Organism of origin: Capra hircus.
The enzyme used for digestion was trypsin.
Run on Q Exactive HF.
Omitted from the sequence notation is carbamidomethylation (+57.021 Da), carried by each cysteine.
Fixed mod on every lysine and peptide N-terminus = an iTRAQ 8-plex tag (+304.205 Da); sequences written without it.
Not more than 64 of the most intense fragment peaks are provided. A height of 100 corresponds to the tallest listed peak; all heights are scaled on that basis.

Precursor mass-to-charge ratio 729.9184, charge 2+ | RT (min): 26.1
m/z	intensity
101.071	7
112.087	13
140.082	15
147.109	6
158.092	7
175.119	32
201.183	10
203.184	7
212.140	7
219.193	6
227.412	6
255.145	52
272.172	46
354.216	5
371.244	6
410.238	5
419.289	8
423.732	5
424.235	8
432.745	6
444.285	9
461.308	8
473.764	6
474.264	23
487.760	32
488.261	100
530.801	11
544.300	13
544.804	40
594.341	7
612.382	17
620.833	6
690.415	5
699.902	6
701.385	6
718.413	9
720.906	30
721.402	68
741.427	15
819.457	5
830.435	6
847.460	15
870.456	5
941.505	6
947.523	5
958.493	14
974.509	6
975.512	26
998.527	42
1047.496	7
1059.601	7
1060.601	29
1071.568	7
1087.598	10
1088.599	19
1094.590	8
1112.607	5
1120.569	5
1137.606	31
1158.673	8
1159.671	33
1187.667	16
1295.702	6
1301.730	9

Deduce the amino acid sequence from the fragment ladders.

Taking the precursor at m/z 729.9184 with its charge of 2+, we get a neutral mass of 1457.822 Da.

Beginning at water plus a proton (19.018), read the y ions from the C-terminus:
y1 175.119: +156.101 = R
y2 272.172: +97.053 = P
y3 371.244: +99.072 = V
y5 612.382: +241.138 = a mass that would fit L/I + Q
y6 741.427: +129.045 = E
y7 870.456: +129.029 = E
y8 941.505: +71.049 = A
y9 998.527: +57.022 = G
From the last y ion up to MH+: 460.30 = R with the terminal +304.21

Reading from the N-terminal end, the b series starts at a proton (1.007):
b1 461.308: +460.301 = R with the terminal +304.21
b(n) 718.413: +257.105 = a mass that would fit A + W, or E + Q
b(n) 847.460: +129.047 = E
b(n) 975.512: +128.052 = Q
b(n) 1088.599: +113.087 = L/I
b(n) 1187.667: +99.068 = V
(MH+ - H2O) less the final b ion: 253.15 = a mass that would fit P + R

Peptide: RGAEEQLVPR | calculated mass: 1457.826 Da. The mass differences alone cannot distinguish L from I.

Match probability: 0.99
Peak assignments: immonium Q (101.071), immonium R-NH3 (112.087), y1-NH3+ (158.092), y1+ (175.119), y2-NH3+ (255.145), y2+ (272.172), y3-NH3+ (354.216), y3+ (371.244), b5++ (424.235), b1+ (461.308), b6++ (488.261), b7++ (544.804), b8++ (594.341), y5+ (612.382), a4+ (690.415), b4-NH3+ (701.385), b4+ (718.413), precursor-H2O++ (720.906), precursor-NH3++ (721.402), y6+ (741.427), b5-NH3+ (830.435), b5+ (847.460), y7+ (870.456), y8+ (941.505), a6+ (947.523), b6-NH3+ (958.493), b6+ (975.512), y9+ (998.527), a7+ (1060.601), b7-NH3+ (1071.568), b7+ (1088.599), a8+ (1159.671), b8+ (1187.667)